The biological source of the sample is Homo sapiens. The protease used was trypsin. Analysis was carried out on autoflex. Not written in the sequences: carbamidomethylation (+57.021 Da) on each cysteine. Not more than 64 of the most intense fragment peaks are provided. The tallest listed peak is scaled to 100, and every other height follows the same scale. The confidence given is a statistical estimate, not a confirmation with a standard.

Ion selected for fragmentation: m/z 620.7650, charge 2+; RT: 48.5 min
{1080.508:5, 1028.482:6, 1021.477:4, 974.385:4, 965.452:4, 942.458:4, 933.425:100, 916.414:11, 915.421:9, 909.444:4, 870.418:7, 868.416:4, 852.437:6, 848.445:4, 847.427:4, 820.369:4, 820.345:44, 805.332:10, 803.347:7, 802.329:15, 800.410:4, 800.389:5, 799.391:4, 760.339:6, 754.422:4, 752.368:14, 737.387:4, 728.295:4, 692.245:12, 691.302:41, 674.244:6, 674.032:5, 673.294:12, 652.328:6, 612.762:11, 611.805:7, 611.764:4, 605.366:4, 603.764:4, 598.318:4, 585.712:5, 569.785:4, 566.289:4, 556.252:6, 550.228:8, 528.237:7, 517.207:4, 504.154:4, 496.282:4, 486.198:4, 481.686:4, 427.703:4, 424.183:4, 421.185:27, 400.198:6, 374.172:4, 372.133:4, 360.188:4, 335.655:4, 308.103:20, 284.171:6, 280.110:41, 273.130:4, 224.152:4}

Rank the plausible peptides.
1. CFLEYEDHK, probability 0.99

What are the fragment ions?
{"a2": 280.11, "y2": 284.17, "b2": 308.10, "b3": 421.19, "y4": 528.24, "b4": 550.23, "parent-H2O^2": 611.76, "y5-H2O": 673.29, "y5": 691.30, "y6-H2O": 802.33, "y6": 820.35, "y7-H2O": 915.42, "y7-NH3": 916.41, "y7": 933.43, "y8": 1080.51}

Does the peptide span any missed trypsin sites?
It has none.

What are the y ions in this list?
y2, y4, y5, y6, y7 and y8.